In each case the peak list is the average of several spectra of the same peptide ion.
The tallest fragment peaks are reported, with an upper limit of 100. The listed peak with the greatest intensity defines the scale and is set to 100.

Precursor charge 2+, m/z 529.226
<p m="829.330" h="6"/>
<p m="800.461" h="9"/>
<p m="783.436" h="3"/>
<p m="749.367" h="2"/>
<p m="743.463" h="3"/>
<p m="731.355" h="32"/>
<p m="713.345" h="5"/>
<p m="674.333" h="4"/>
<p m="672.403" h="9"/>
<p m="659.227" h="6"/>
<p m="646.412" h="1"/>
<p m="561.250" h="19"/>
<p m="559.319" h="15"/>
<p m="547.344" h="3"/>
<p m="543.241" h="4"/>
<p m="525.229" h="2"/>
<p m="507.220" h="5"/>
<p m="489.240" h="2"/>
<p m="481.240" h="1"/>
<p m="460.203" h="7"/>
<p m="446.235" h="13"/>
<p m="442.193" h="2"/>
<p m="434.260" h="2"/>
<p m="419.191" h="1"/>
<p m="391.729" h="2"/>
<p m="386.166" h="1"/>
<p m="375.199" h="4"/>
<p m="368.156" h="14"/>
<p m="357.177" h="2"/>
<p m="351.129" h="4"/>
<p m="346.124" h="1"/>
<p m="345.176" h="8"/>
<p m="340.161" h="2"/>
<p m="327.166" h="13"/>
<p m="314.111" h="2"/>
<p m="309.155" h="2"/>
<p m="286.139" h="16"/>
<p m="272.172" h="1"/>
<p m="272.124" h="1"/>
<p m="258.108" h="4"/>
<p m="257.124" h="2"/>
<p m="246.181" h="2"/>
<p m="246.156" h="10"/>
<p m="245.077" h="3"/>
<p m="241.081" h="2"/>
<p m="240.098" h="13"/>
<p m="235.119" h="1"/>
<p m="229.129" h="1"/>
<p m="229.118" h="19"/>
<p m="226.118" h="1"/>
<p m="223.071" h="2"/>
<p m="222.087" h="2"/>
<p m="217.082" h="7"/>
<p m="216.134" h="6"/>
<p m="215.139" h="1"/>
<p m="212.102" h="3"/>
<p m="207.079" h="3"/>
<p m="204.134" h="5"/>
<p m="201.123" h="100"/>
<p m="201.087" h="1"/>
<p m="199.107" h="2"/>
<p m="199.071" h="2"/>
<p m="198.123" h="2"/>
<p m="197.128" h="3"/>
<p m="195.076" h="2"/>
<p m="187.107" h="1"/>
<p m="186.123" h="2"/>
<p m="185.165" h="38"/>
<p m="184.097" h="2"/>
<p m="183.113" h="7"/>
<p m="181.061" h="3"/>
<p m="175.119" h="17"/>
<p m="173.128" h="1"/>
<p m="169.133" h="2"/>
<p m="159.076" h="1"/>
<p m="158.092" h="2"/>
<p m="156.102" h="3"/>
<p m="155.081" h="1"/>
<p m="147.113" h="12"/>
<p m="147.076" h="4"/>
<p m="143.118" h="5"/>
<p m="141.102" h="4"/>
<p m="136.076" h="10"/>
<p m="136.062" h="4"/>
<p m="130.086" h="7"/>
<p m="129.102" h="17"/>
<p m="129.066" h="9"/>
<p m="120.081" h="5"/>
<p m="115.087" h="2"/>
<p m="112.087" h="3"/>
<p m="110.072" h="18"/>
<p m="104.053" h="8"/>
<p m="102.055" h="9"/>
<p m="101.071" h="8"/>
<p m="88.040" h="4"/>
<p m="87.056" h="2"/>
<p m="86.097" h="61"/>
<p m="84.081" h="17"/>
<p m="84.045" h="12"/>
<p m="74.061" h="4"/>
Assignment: DLGLTDES[+79.9663]K (secure)
Modifications: phosphorylation on S8 | Elemental formula: C40H69N10O21P | Bond coverage: 5 of 8 | Protein: Aspartate--tRNA ligase (aspS, P21889) | Residues: 416-424 | Order not shown by the fragments: D1-L2, T5-E7
Peak identities: y1 at 147.11, y2 at 314.11, y5 at 659.23, y7 at 829.33, b2 at 229.12, b3 at 286.14, y1-H2O at 129.10, y1-NH3 at 130.09, y2-H3PO4 at 216.13, y3-H3PO4 at 345.18, y4-H3PO4 at 460.20, y5-H3PO4 at 561.25, y6-H3PO4 at 674.33, y7-H3PO4 at 731.36, a1 at 88.04, a2 at 201.12, LT-H2O internal at 197.13, TD-H2O internal at 199.07, LT internal at 215.14, TD internal at 217.08, DE internal at 245.08, TDE internal at 346.12, Imm-T at 74.06, Imm-E-H2O at 84.05, Imm-K-NH3 at 84.08, Imm-L/I at 86.10, Imm-E at 102.06

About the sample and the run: Sample origin: Escherichia coli. Acquired with HCD fragmentation.